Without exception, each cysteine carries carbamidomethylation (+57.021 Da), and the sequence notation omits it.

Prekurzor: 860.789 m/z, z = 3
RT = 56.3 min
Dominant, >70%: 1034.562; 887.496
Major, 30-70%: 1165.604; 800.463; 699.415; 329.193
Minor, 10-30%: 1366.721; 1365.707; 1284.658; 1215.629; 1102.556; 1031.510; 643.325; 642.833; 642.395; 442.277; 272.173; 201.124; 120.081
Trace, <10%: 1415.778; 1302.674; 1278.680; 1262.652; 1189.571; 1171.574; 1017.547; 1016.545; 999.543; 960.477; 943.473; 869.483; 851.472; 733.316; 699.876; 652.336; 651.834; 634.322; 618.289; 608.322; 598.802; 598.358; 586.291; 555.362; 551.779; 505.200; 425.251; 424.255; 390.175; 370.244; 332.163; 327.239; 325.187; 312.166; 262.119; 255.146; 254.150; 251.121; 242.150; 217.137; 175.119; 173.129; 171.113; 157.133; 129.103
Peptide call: FNQDLDKVAAISLMFSTGSLIGPR
Chance of being right: 99%
Modifications: none
Calculated monoisotopic mass: 2579.3418 Da
Share of listed intensity explained: 90%
Source protein: Lipase member H (LIPH, Q8WWY8)
Location: 382-405
Annotated peaks:
Imm-F	120.081
VA internal	171.113
IS-CO internal	173.129
y1	175.119
IS internal	201.124
VAA internal	242.150
y2-NH3	255.146
b2	262.119
y2	272.173
y3-NH3	312.166
y3	329.193
SLM internal	332.163
KVAA internal	370.244
b3	390.175
y4-NH3	425.251
y4	442.277
b4	505.200
b10++	551.779
y5	555.362
b11++	608.322
b5	618.289
y6	642.395
b12-H2O++	642.833
b12-NH3++	643.325
b12++	651.834
b12++ M+1	652.336
y7	699.415
b6	733.316
y8	800.463
y17-H2O++	851.472
y9-H2O	869.483
y9	887.496
b8	960.477
y10-H2O	1016.545
y10-NH3	1017.547
b9	1031.510
y10	1034.562
b10	1102.556
y11	1165.604
b11	1215.629
y12	1278.680
b12-H2O	1284.658
b12	1302.674
y13	1365.707
y13 M+1	1366.721

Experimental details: The sample is from Homo sapiens. Enzymatic digestion was performed using trypsin. Peptides were fragmented with HCD.